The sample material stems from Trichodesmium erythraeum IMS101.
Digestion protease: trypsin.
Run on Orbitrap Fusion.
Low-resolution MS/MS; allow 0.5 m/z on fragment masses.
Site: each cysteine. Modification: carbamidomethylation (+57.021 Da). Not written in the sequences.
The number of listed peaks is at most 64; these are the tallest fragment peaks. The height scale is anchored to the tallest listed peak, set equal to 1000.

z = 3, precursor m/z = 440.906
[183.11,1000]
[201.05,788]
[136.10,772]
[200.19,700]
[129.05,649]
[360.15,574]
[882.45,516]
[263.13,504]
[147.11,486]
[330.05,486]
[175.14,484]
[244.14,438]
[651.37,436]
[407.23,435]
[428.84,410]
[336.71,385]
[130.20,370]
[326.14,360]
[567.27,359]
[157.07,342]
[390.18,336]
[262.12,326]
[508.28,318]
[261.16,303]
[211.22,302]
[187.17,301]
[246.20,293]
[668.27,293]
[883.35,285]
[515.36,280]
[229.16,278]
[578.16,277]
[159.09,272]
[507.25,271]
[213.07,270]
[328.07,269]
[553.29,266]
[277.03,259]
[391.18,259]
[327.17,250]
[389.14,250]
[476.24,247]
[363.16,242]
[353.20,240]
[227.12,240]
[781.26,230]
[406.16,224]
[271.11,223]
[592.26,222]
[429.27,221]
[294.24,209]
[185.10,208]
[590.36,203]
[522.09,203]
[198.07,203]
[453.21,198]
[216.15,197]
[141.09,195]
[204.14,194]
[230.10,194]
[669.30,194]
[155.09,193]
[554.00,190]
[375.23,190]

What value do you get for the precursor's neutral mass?
With 1.00728 as the proton mass, (m/z − 1.00728) × 3 = 1319.696 Da.

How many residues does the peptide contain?
It has 11 residues.

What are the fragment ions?
147.11 is y1, 262.12 is y2, 390.18 is y3, 553.29 is y4, 668.27 is y5, 781.26 is y6, 261.16 is y6(3+), 882.45 is y7, 229.16 is b2, 326.14 is b3, 271.11 is b5(2+), 129.05 is y1-H2O, 201.05 is a2, 136.10 is immonium Y, 883.35 is y7 iso1

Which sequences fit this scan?
IDPITIDYKDK (99%)

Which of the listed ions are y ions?
y1, y2, y3, y4, y5, y6 and y7.

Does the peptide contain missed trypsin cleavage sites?
1 missed: after K9.